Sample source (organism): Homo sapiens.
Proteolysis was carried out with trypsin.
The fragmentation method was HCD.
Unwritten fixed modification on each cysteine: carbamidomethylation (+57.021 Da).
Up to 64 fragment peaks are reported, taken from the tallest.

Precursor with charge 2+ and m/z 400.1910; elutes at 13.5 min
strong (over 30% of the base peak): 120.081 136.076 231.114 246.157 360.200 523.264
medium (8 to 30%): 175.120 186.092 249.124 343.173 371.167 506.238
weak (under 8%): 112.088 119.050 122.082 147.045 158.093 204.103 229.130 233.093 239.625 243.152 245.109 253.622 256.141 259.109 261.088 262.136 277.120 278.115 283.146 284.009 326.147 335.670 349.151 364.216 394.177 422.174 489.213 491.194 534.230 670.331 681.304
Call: EFYNAR (confidence 0.99)
Molecular formula: C36H50N10O11
Theoretical neutral mass: 798.3661 Da
Precursor mass error: +1.7 ppm
Protein match: Smad nuclear-interacting protein 1 (SNIP1, Q8TAD8)
Taxon: Homo sapiens
Order taken from the database: none
Labelled peaks:
175.120,y1
246.157,y2
360.200,y3
523.264,y4
262.136,y4 2+
670.331,y5
335.670,y5 2+
277.120,b2
158.093,y1-NH3
229.130,y2-NH3
343.173,y3-NH3
506.238,y4-NH3
253.622,y4-NH3 2+
259.109,b2-H2O
422.174,b3-H2O
249.124,a2
278.115,YN internal
349.151,YNA internal
112.088,Imm-R-NH3
120.081,Imm-F
136.076,Imm-Y